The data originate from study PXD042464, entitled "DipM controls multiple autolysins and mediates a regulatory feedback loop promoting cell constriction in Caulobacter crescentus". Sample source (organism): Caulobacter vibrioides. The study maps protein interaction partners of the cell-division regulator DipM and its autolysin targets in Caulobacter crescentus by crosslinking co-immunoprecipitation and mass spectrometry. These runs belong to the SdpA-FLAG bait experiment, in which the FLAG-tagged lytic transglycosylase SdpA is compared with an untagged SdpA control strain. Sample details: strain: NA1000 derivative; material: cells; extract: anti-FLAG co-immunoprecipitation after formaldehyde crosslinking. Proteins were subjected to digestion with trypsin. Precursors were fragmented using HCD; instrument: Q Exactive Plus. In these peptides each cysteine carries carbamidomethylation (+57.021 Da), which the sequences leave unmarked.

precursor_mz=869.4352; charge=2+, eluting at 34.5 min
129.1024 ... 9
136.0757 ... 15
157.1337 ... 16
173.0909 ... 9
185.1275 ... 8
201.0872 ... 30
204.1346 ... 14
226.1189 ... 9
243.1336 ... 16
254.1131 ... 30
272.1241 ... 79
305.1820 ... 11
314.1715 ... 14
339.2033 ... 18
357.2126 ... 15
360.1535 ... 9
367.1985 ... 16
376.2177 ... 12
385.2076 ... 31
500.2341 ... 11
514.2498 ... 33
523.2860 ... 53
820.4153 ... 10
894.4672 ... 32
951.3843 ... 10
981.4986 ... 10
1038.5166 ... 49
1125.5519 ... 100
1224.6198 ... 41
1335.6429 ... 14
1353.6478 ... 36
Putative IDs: {"EAAIEVSGSGSGAVFATGK": 0.99}
Formula: C74H120N20O28; Calculated mass: 1736.8581 Da; Error: -1.3 ppm; Share of listed intensity explained: 86%; Bond coverage: 12 of 18; Organism: Caulobacter vibrioides; Order not shown by the fragments: E1-A2, G10-V14, G18-K19
Ions assigned:
ion	m/z
y(1)-H2O	129.10
internal AI-CO	157.13
a(2)	173.09
internal AI	185.13
b(2)	201.09
y(2)	204.13
internal IE	243.13
b(3)-H2O	254.11
b(3)	272.12
y(3)	305.18
internal AIE	314.17
a(4)	357.21
b(4)-H2O	367.20
y(4)	376.22
b(4)	385.21
b(5)	514.25
y(5)	523.29
y(9)-NH3	820.42
y(10)	894.47
y(11)	981.50
y(12)	1038.52
y(13)	1125.55
y(14)	1224.62
y(15)-H2O	1335.64